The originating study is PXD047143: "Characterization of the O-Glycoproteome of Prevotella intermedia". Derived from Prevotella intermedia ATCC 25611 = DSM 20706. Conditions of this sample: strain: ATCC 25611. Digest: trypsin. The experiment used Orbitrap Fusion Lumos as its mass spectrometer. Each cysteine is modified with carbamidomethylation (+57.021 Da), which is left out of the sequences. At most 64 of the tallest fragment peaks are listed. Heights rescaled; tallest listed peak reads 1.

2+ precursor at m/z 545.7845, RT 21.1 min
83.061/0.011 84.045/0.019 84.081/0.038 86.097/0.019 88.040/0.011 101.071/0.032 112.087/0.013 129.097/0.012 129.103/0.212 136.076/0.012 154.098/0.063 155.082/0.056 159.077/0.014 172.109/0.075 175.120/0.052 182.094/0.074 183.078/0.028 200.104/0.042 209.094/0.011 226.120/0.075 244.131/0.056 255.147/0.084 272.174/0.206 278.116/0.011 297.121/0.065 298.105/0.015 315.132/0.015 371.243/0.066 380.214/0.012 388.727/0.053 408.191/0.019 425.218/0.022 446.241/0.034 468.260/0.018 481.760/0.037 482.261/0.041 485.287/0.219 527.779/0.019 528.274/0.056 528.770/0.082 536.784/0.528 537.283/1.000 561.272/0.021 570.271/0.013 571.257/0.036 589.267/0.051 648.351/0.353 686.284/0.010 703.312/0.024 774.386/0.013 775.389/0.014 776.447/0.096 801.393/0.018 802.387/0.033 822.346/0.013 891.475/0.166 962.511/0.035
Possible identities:
  QADKYNVPR | 99%
Chemical formula: C47H75N15O15; Theoretical neutral mass: 1089.5567 Da; Matched intensity: 60%; Bond coverage: 8 of 8; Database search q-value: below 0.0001; Source protein: Elongation factor G (fusA, A0A0S3UJJ2); Protein's organism: Prevotella intermedia
Peak assignments:
Q-NH3 immonium 84.045
K-NH3 immonium 84.081
D immonium 88.040
a1 101.071
R-NH3 immonium 112.087
Y immonium 136.076
a2 172.109
y1 175.120
b2-H2O 182.094
b2-NH3 183.078
b2 200.104
int. DK 244.131
y2-NH3 255.147
y2 272.174
int. YN 278.116
b3-H2O 297.121
b3-NH3 298.105
b3 315.132
y3 371.243
y6-NH3(2+) 380.214
y6(2+) 388.727
b4-H2O 425.218
y7(2+) 446.241
y4-NH3 468.260
y8(2+) 481.760
y8(2+) 13C 482.261
y4 485.287
p-H2O(2+) 536.784
b5-NH3 589.267
y5 648.351
b6-NH3 703.312
y6 776.447
b7-H2O 801.393
b7-NH3 802.387
y7 891.475
y8 962.511